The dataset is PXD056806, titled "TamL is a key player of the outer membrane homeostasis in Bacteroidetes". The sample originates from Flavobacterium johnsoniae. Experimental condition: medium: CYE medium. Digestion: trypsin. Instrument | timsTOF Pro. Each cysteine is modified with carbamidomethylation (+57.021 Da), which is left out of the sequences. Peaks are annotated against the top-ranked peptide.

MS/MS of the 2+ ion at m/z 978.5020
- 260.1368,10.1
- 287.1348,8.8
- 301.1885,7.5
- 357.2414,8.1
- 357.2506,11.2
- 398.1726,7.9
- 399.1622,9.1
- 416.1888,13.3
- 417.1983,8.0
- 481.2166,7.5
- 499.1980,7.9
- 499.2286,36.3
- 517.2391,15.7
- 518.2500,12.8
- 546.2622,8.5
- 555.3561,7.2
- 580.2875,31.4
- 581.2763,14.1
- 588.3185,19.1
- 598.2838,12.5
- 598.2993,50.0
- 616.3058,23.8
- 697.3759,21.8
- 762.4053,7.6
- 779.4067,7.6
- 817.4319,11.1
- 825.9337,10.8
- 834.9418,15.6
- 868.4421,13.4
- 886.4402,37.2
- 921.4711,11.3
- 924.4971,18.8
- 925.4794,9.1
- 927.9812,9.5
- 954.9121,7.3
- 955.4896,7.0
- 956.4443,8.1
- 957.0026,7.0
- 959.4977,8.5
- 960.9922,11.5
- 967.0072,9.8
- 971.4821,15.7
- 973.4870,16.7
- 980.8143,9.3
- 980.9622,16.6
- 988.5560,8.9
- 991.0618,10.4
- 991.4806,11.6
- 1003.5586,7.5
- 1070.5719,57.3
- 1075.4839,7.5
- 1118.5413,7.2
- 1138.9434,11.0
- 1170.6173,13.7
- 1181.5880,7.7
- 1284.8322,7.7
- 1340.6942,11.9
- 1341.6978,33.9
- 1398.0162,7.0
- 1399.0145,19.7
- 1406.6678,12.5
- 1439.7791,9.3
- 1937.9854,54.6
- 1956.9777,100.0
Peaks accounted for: y3 = 357.2506, y8 = 1070.5719, y11 = 1340.6942, y12 = 1439.7791, y14^2 = 834.9418, y15^2 = 927.9812, b3 = 416.1888, b4 = 517.2391, b5 = 616.3058, b8 = 886.4402, y13-NH3^2 = 762.4053, y14-H2O^2 = 825.9337, b3-NH3 = 399.1622, b4-H2O = 499.2286, b5-H2O = 598.2993, b8-H2O = 868.4421, a2 = 260.1368
Putative IDs:
* TWQTVGNVFFQYQPLK [0.90]
PTMs: none; Chemical formula: C94H134N22O24; Calculated monoisotopic mass: 1954.9941 Da; Mass error: -2.4 ppm; Share of listed intensity explained: 34%; Bond coverage: 7 of 15; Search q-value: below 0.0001; Neutral mass: 1954.989 Da